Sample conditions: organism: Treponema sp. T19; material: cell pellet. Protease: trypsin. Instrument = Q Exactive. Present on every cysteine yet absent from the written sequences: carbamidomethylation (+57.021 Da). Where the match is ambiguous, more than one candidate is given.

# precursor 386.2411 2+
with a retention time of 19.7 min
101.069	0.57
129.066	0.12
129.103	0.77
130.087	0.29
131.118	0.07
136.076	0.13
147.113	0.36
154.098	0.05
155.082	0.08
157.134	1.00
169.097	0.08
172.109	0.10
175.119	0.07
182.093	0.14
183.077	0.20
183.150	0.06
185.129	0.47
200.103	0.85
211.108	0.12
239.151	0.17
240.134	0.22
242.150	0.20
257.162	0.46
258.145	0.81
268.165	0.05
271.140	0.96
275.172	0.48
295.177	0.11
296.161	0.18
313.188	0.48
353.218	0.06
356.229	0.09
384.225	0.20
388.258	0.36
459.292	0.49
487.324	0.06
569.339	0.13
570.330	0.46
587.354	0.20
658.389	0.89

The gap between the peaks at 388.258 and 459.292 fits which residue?
It works out to 71.034, which fits alanine (A) (residue mass 71.037).

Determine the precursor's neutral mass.
By the relation M = (m/z − 1.00728) × 2, M is 770.468 Da.

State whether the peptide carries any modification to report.
The answer is no.

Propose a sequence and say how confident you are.
IAQALQK
ID confidence: firm, 99%

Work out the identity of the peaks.
129.103 is y(1)-H2O, 130.087 is y(1)-NH3, 147.113 is y(1), 157.134 is a(2), 172.109 is int. AQ-CO, 185.129 is b(2), 200.103 is int. AQ, 242.150 is int. LQ, 257.162 is y(2)-H2O, 258.145 is y(2)-NH3, 271.140 is int. AQA, 275.172 is y(2), 295.177 is b(3)-H2O, 296.161 is b(3)-NH3, 313.188 is b(3), 356.229 is a(4), 384.225 is b(4), 388.258 is y(3), 459.292 is y(4), 570.330 is y(5)-NH3, 587.354 is y(5), 658.389 is y(6)

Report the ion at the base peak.
m/z 157.134 is labelled a(2), which refers to the first 2 residues (IA), charge 1+, minus CO.

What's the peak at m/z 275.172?
m/z 275.172, ion y(2), the last 2 residues (QK), charge 1+.